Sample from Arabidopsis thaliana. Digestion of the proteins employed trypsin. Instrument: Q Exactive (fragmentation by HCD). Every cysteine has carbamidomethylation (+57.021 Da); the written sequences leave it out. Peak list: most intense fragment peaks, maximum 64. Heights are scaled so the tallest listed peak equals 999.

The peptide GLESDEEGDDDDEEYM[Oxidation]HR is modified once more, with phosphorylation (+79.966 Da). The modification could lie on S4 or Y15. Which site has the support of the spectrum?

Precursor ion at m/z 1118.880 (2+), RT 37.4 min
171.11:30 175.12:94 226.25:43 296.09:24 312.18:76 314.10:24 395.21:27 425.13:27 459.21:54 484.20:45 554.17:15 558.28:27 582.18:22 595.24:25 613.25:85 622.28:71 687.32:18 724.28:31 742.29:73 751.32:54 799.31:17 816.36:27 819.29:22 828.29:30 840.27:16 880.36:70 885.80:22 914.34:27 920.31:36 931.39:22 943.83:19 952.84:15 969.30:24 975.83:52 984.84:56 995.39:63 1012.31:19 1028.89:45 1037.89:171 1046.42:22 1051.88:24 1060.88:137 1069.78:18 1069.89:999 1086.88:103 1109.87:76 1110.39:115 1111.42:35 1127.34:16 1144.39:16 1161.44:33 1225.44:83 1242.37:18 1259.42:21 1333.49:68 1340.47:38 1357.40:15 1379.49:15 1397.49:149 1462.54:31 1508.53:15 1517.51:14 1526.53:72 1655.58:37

Modified at S4: GLES[Phospho]DEEGDDDDEEYM[Oxidation]HR. Supporting ion data: y9 at 1225.44, y11 at 1397.49 and y12 at 1526.53. Fit: S4, not Y15.

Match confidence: confident, 99%
Peaks accounted for: b2 171.11, y1 175.12, y2 312.18, y3-CH4SO 395.21, y3 459.21, b5-H3PO4 484.20, y4-CH4SO 558.28, b5 582.18, b6-H3PO4 613.25, y4 622.28, y5-CH4SO 687.32, b7-H3PO4 742.29, y5 751.32, b8-H3PO4 799.31, y6-CH4SO 816.36, y13-H2O(2+) 819.29, y13(2+) 828.29, b7 840.27, y6 880.36, y14(2+) 885.80, b9-H3PO4 914.34, y15-H3PO4(2+) 920.31, y7-CH4SO 931.39, y15(2+) 969.30, y16-H3PO4(2+) 984.84, y7 995.39, b9 1012.31, y8-CH4SO 1046.42, p-H3PO4(2+) 1069.89, p-CH4SO(2+) 1086.88, p-H2O(2+) 1109.87, b10 1127.34, b11-H3PO4 1144.39, y9-CH4SO 1161.44, y9 1225.44, b11 1242.37, b12-H3PO4 1259.42, y11-CH4SO 1333.49, y10 1340.47, b12 1357.40, y11-H2O 1379.49, y11 1397.49, y12-CH4SO 1462.54, y12-H2O 1508.53, b14-H3PO4 1517.51, y12 1526.53, y13 1655.58